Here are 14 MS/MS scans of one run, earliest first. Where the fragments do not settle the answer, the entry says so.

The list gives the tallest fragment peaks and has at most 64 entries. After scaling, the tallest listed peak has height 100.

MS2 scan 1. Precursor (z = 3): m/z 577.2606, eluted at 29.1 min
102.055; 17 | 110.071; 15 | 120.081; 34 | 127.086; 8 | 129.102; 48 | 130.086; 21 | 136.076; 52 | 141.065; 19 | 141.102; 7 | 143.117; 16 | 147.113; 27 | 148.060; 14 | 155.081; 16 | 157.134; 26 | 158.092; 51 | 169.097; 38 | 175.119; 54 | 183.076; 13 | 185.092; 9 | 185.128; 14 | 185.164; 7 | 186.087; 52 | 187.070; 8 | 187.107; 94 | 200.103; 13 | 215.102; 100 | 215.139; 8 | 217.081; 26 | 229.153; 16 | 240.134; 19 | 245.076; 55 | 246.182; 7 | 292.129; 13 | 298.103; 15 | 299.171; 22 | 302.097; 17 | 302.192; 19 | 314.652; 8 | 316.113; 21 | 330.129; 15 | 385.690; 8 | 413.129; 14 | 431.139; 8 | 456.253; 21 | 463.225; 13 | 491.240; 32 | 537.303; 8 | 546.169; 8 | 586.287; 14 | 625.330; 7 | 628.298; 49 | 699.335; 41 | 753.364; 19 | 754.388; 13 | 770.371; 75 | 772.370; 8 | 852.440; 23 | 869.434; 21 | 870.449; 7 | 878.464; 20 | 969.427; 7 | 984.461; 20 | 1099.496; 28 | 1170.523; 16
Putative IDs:
1. VDVDEADDVAAHC(cam)GVR picked at isotope +2 | secure, 99%
Calculated mass: 1726.7581 Da
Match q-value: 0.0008
Neutral mass: 1728.760 Da (M+2 peak)
Ion assignments:
E immonium 102.055
H immonium 110.071
y1-NH3 158.092
y1 175.119
int(AD) 187.070
a2 187.107
b2 215.102
int(DE-CO) 217.081
int(DE) 245.076
int(DEA-H2O) 298.103
int(ADD) 302.097
y5++ 314.652
int(DEA) 316.113
int(DVD) 330.129
y7++ 385.690
int(DEAD) 431.139
y4 491.240
y5 628.298
y6 699.335
y7 770.371
y8 869.434
y9 984.461
y10 1099.496
y11 1170.523

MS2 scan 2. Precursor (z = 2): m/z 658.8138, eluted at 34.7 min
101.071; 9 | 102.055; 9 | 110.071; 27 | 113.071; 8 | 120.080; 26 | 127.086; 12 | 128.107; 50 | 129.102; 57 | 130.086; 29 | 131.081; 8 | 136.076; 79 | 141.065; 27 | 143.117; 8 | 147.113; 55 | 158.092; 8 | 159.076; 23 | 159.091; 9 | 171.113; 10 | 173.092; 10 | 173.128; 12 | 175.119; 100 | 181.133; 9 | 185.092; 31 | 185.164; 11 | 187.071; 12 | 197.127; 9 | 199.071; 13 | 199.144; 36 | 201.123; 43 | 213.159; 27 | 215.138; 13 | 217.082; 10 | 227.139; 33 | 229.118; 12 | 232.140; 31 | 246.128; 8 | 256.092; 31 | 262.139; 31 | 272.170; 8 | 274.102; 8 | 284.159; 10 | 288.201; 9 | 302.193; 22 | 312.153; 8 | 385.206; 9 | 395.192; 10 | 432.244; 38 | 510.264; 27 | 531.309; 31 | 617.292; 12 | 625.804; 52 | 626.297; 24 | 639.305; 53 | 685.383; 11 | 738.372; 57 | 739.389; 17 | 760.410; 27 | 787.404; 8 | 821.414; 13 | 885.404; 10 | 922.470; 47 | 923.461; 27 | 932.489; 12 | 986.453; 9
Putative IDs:
1. ESITM(ox)VEATYR picked at isotope +1 | secure, 99%
Calculated mass: 1314.6126 Da
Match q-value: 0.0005
Neutral mass: 1315.613 Da (M+1 peak)
Ion assignments:
a1 102.055
Y immonium 136.076
y1-NH3 158.092
y1 175.119
b2-H2O 199.071
b2 217.082
b3-H2O 312.153
y4 510.264
y5 639.305
y6 738.372
y7-CH4SO 821.414
y7 885.404
y8 986.453

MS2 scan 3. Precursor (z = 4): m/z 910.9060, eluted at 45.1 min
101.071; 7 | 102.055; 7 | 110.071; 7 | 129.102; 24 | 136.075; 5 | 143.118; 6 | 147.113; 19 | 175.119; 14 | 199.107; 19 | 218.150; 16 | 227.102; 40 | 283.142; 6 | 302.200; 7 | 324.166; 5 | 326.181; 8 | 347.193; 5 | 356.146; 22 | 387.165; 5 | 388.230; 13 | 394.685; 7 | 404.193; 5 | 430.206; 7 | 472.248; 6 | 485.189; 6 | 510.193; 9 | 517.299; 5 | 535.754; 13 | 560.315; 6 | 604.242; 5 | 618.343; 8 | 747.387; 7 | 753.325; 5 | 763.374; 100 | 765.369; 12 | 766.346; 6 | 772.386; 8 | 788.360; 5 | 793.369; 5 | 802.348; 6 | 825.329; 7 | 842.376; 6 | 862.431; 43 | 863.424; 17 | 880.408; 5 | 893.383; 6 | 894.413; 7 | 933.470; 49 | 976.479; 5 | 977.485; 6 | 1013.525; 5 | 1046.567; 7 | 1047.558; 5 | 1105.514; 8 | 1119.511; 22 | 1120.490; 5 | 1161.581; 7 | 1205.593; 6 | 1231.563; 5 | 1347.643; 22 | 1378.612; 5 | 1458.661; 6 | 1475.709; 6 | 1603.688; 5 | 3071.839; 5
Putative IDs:
1. QFQQQQAASAVTSM(ox)SQAPEPEEEGEADETGLEAK picked at isotope +3 | favoured, 65%
2. QFQQQQAASAVTSM(ox)SQ(deam)APEPEEEGEADETGLEAK picked at isotope +2 | outside chance, 25%
The 1 Da shift has two readings: isotope or deamidation.
Neutral mass: 3639.595 Da (M+3 peak)
Ion assignments for the leading candidate:
a1 101.071
E immonium 102.055
y1-H2O 129.102
y1 147.113
y2 218.150
y3 347.193
int(EPE) 356.146
b3-NH3 387.165
b3 404.193
int(EPEE) 485.189
y5 517.299
y6 618.343
y7 747.387
b6 788.360
y15++ 802.348
b7-NH3 842.376
y8 862.431
y9 933.470
y11 1119.511
y15 1603.688

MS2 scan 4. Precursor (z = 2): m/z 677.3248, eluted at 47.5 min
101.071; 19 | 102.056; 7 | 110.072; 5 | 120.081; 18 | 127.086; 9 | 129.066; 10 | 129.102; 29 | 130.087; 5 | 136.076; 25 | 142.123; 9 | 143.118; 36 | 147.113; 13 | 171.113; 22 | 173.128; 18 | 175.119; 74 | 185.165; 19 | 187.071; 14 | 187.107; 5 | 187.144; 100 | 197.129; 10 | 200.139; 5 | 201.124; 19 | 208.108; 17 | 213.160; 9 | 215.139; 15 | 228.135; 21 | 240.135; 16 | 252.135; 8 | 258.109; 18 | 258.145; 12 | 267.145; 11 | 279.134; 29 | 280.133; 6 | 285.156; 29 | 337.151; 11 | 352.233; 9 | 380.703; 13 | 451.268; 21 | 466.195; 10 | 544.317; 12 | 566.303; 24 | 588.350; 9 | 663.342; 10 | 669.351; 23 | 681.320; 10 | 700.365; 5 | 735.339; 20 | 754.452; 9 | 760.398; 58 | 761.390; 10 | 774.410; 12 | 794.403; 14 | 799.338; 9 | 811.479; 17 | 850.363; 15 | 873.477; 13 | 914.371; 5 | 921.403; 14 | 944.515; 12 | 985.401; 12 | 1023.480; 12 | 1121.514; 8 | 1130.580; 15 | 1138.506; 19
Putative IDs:
1. TIDNDIDYIDR picked at isotope +1 | secure, 99%
Calculated mass: 1351.6256 Da
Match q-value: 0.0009
Neutral mass: 1352.635 Da (M+1 peak)
Ion assignments:
Y immonium 136.076
y1 175.119
a2 187.144
b2-H2O 197.129
b2 215.139
y4 566.303
y5 681.320
y6 794.403
y8 1023.480
y9 1138.506

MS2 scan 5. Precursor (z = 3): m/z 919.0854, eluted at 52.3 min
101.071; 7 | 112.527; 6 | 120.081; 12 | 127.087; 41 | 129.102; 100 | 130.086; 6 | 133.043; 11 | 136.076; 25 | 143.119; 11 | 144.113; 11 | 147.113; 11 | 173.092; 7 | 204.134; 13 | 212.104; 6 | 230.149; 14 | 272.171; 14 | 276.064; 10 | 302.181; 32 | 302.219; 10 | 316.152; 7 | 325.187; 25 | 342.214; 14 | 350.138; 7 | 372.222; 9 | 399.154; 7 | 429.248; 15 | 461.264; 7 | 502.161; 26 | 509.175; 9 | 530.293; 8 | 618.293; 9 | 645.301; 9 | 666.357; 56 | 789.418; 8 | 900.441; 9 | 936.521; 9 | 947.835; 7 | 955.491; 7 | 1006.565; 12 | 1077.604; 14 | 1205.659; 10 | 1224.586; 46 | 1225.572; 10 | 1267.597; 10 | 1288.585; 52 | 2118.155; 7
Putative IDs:
1. KGVC(cam)SN(deam)FLC(cam)DTRPGEEVQM(ox)TGPAGK | uncertain, 40%
2. KGVC(cam)SNFLC(cam)DTRPGEEVQ(deam)M(ox)TGPAGK | outside chance, 15%
3. KGVC(cam)SNFLC(cam)DTRPGEEVQM(ox)TGPAGK picked at isotope +1 | outside chance, 5%
The 1 Da shift has two readings: isotope or deamidation.
Neutral mass: 2754.234 Da
Ion assignments for the leading candidate:
Q immonium 101.071
F immonium 120.081
y1-H2O 129.102
y1-NH3 130.086
C(cam) immonium 133.043
y1 147.113
y2 204.134
y4 372.222
y5 429.248
y6 530.293

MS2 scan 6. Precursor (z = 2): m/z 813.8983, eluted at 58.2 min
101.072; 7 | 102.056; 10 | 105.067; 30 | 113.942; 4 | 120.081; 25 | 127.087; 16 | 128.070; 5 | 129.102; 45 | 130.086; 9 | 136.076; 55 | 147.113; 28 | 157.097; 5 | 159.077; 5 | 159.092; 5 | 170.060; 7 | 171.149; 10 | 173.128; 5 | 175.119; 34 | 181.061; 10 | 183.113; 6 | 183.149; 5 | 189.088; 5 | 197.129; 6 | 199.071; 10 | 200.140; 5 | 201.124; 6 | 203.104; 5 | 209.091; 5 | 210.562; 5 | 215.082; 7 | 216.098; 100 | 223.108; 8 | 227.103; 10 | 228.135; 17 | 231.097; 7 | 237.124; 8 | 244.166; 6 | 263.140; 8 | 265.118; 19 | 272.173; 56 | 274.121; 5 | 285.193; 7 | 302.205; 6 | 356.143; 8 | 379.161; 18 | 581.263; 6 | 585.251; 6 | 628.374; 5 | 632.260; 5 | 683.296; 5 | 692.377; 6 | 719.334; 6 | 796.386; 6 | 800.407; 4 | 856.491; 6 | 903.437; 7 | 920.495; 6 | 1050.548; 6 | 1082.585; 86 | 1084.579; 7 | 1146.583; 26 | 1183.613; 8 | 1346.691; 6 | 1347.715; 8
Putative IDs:
1. SQYTPEEVSGM(ox)ILR picked at isotope +1 | favoured, 75%
Neutral mass: 1625.782 Da (M+1 peak)
Ion assignments:
Q immonium 101.072
E immonium 102.056
Y immonium 136.076
y1 175.119
b2-NH3 199.071
b2 216.098
int(PEE) 356.143
b3 379.161
y6-CH4SO 628.374
y6 692.377
y8-CH4SO 856.491
y8 920.495
y10-CH4SO 1082.585
y10 1146.583
y12-CH4SO 1346.691

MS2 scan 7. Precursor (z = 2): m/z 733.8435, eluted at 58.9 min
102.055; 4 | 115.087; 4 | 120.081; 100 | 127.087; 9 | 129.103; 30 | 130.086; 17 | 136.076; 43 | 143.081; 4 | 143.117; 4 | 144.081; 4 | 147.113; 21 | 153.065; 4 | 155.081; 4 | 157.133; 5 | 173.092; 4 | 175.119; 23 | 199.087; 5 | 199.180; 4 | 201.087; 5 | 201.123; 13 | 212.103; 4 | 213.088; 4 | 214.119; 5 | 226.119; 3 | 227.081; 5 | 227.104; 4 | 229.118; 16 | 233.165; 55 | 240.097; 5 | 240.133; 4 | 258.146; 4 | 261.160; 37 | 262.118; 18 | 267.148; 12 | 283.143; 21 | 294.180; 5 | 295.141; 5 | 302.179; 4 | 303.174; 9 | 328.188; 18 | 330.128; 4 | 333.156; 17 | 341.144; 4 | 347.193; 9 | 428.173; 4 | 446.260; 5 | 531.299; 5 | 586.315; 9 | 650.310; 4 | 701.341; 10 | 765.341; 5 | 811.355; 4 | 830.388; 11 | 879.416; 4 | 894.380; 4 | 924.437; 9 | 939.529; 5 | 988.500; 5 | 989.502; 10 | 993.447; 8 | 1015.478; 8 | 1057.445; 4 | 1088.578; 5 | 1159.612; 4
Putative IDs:
1. IFFYEDGM(ox)VAEK picked at isotope +2 | secure, 99%
Calculated mass: 1463.6643 Da
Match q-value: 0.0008
Neutral mass: 1465.672 Da (M+2 peak)
Ion assignments:
E immonium 102.055
F immonium 120.081
y1-H2O 129.103
y1-NH3 130.086
Y immonium 136.076
y1 147.113
int(AE-CO) 173.092
int(AE) 201.087
a2 233.165
y2-H2O 258.146
b2 261.160
int(FF-CO) 267.148
int(FF) 295.141
y3 347.193
y4 446.260
y6-CH4SO 586.315
y6 650.310
y7-CH4SO 701.341
y7 765.341
y8-CH4SO 830.388
y8 894.380
y9-CH4SO 993.447
y9 1057.445

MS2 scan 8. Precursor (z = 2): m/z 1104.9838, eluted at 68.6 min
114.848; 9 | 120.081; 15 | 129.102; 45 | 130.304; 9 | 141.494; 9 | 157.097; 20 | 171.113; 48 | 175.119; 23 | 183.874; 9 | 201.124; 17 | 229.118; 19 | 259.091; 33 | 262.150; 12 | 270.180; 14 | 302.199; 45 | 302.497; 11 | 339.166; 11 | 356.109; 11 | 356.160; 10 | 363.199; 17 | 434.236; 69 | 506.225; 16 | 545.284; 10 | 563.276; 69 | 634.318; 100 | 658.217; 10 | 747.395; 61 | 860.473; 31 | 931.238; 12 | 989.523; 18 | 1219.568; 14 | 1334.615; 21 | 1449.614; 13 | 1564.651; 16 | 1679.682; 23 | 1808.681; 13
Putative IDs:
1. IGVEEDDDDDDELLAEATSR picked at isotope +2 | secure, 99%
Calculated mass: 2205.9397 Da
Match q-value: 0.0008
Neutral mass: 2207.953 Da (M+2 peak)
Ion assignments:
int(GV-CO) 129.102
int(GV) 157.097
b2 171.113
y1 175.119
int(VE-CO) 201.124
int(VE) 229.118
int(EE) 259.091
y2 262.150
b3 270.180
y3 363.199
y4 434.236
y5 563.276
y6 634.318
y7 747.395
y8 860.473
y9 989.523
y11 1219.568
y12 1334.615
y13 1449.614
y14 1564.651
y15 1679.682

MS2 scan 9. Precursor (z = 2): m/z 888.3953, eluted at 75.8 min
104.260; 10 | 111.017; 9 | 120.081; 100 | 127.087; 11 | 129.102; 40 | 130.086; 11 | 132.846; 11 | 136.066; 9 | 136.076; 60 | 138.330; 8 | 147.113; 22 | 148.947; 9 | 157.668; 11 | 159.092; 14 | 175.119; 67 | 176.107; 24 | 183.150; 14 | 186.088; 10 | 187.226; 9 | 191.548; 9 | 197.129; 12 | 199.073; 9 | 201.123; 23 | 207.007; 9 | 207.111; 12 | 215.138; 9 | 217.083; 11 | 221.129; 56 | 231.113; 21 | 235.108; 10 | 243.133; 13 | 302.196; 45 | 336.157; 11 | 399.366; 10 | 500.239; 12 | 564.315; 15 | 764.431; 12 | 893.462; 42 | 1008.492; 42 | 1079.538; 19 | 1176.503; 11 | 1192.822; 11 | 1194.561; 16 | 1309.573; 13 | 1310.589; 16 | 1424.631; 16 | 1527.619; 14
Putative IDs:
1. FTTDDDADESIELFR picked at isotope +2 | secure, 99%
Calculated mass: 1772.7741 Da
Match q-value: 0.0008
Neutral mass: 1774.776 Da (M+2 peak)
Ion assignments:
F immonium 120.081
y1 175.119
int(TD-H2O) 199.073
int(SI) 201.123
int(IE-CO) 215.138
int(TD) 217.083
a2 221.129
b2-H2O 231.113
int(IE) 243.133
y4 564.315
y6 764.431
y7 893.462
y8 1008.492
y9 1079.538
y10 1194.561
y11 1309.573
y12 1424.631

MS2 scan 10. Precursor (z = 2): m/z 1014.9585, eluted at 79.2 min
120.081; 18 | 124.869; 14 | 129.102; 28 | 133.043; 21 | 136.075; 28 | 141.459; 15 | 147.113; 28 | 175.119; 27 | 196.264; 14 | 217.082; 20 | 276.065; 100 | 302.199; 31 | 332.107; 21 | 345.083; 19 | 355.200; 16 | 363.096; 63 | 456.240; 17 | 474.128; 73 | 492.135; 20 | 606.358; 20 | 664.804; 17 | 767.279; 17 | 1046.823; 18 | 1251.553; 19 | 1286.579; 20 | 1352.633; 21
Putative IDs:
1. C(cam)DSEIATWSEAGDNFVVK picked at isotope +1 | probable, 90%
Calculated mass: 2026.8942 Da
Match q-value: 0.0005
Neutral mass: 2027.902 Da (M+1 peak)
Ion assignments:
F immonium 120.081
y1-H2O 129.102
a1 133.043
y1 147.113
int(SE) 217.082
b2 276.065
int(DSE) 332.107
b3-H2O 345.083
b3 363.096
b4-H2O 474.128
b4 492.135
y5 606.358
y12 1352.633

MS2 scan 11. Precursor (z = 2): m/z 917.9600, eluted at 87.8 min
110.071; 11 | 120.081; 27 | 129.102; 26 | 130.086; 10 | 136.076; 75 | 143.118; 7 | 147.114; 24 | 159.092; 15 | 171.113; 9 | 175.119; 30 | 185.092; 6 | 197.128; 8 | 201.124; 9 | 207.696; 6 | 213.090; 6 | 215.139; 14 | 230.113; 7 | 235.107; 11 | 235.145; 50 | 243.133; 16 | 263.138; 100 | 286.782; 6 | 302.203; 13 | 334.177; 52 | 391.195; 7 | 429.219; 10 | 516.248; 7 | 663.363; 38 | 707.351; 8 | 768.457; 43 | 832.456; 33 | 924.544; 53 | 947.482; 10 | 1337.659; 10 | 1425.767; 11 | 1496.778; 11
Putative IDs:
1. VYAVGSYFDPLAM(ox)SAVK picked at isotope +1 | probable, 85%
Calculated mass: 1832.9019 Da
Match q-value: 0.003
Neutral mass: 1833.905 Da (M+1 peak)
Ion assignments:
F immonium 120.081
y1-H2O 129.102
y1-NH3 130.086
Y immonium 136.076
int(AV-CO) 143.118
y1 147.114
int(AV) 171.113
int(YA) 235.107
a2 235.145
b2 263.138
b3 334.177
int(YAVG) 391.195
int(PLAM(ox)) 429.219
int(PLAM(ox)S) 516.248
y8-CH4SO 768.457
y8 832.456
y9 947.482

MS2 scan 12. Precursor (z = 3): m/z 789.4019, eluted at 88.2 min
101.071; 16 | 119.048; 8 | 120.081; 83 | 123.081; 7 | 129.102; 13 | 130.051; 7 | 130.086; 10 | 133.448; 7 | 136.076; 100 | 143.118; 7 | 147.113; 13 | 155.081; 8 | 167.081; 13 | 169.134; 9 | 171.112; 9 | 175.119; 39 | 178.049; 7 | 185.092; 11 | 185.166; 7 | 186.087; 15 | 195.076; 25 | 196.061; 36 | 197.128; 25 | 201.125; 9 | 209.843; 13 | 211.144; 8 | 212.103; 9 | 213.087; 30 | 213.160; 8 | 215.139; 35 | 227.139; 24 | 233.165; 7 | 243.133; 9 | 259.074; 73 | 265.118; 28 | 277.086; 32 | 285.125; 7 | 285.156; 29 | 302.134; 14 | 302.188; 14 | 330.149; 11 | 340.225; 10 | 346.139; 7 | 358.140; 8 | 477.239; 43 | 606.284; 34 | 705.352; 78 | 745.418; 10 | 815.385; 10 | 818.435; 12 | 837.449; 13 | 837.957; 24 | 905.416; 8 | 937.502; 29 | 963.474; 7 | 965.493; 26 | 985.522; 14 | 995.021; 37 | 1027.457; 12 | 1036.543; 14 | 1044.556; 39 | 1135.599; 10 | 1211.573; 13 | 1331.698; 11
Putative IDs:
1. EM(ox)VDSLADRPVVAFIVEGSSAR picked at isotope +2 | secure, 99%
Calculated mass: 2363.1791 Da
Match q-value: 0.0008
Neutral mass: 2365.184 Da (M+2 peak)
Ion assignments:
F immonium 120.081
int(VA-CO) 143.118
int(PV-CO) 169.134
int(VA) 171.112
y1 175.119
int(IV-CO) 185.166
int(PV) 197.128
int(SL) 201.125
b2-CH4SO 213.087
int(IV) 213.160
b2-H2O 259.074
b2 277.086
int(VDS) 302.134
b3-H2O 358.140
y5 477.239
y6 606.284
y7 705.352
y8 818.435
y16++ 837.449
y16++ isotope 837.957
y18++ 937.502
y9 965.493
y19++ 995.021
y10 1036.543
y20++ 1044.556
y11 1135.599
b11-H2O 1211.573

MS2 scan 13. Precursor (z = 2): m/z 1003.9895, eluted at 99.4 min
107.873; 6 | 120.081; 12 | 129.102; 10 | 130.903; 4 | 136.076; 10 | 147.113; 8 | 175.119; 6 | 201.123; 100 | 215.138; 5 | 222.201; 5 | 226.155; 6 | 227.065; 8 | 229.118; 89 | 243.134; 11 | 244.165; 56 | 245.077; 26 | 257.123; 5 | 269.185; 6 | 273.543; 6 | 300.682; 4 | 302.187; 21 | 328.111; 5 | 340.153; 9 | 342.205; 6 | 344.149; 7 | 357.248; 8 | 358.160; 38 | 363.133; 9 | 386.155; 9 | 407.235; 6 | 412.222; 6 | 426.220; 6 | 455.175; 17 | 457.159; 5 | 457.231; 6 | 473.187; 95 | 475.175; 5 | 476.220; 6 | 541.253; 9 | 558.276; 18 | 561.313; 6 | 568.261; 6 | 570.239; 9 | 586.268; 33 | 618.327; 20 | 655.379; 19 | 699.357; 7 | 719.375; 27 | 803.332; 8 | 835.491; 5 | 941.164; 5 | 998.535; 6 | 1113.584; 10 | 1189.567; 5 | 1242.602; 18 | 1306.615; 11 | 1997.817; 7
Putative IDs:
1. DIEDLIEDETITGGM(ox)IPK picked at isotope +2 | secure, 99%
Calculated mass: 2003.9609 Da
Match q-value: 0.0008
Neutral mass: 2005.964 Da (M+2 peak)
Ion assignments:
y1-H2O 129.102
y1 147.113
a2 201.123
int(TI) 215.138
y2-H2O 226.155
int(ED-H2O) 227.065
b2 229.118
int(IE) 243.134
y2 244.165
int(ED) 245.077
b3-H2O 340.153
int(DLI) 342.205
y3 357.248
b3 358.160
int(TGGM(ox)) 363.133
b4-H2O 455.175
b4 473.187
a5 558.276
b5-H2O 568.261
b5 586.268
y6 618.327
y7-CH4SO 655.379
b6 699.357
y7 719.375
y11-CH4SO 1113.584
y12 1306.615

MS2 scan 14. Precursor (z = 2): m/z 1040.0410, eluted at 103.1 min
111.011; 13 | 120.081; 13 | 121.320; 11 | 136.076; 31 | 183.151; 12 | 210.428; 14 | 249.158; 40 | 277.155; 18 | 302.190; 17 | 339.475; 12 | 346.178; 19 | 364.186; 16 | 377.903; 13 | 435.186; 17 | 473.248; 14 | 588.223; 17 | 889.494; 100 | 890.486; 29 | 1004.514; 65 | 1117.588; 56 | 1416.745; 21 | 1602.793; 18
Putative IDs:
1. LYSLDAGEIIN(deam)GLVFSPNR | probable, 90%
Calculated mass: 2078.0684 Da
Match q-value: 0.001
Neutral mass: 2078.067 Da
Ion assignments:
F immonium 120.081
Y immonium 136.076
a2 249.158
b2 277.155
b3-H2O 346.178
b3 364.186
y4 473.248
y8 889.494
y9 1004.514
y10 1117.588
y13 1416.745
y15 1602.793

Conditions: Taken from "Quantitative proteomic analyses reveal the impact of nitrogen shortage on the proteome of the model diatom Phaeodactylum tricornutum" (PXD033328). The sample originates from Phaeodactylum tricornutum. Sample details: strain: Pt1 CCMP2561; material: cells; time: 7 days. Digestion of the proteins employed trypsin. Measured on Q Exactive HF (HCD).